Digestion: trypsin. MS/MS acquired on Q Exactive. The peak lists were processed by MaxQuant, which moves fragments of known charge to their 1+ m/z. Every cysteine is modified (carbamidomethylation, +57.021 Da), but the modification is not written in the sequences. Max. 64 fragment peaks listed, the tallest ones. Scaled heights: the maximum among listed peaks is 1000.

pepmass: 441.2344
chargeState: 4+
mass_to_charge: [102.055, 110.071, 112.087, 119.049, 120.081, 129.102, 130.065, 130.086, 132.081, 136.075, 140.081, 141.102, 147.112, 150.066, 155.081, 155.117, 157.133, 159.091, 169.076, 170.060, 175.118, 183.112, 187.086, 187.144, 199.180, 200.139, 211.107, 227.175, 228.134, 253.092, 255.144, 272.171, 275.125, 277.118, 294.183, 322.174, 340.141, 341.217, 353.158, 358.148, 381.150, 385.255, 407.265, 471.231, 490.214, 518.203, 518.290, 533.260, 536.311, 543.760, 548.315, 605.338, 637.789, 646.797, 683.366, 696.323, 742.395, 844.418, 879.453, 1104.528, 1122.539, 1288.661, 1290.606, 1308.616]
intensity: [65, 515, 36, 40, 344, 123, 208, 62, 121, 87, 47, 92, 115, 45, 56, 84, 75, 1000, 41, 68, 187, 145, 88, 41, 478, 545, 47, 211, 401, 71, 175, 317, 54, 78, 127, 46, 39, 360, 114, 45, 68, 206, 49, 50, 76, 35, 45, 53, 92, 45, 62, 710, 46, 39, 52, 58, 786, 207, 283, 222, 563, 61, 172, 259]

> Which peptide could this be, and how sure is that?
1) IINIWGADHHGYIPR	99%

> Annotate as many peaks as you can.
175.118,y_1
272.171,y_2
385.255,y_3
548.315,y_4
605.338,y_5
742.395,y_6
879.453,y_7
533.260,y_9^2+
1122.539,y_10
1308.616,y_11
227.175,b_2
341.217,b_3
255.144,y_2-17
1104.528,y_10-18
1290.606,y_11-18
199.180,a_2
200.139,internal IN-28
228.134,internal IN
253.092,internal DH
275.125,internal HH
358.148,internal HGY
381.150,internal GADH
471.231,internal NIWG
110.071,immonium H
112.087,immonium R-17
136.075,immonium Y
159.091,immonium W

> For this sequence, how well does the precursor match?
The expected m/z is 441.2350, making the error -1.5 ppm.

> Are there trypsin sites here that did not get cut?
Count: 0.

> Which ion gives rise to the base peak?
m/z 159.091 corresponds to immonium W, i.e. the immonium ion of tryptophan.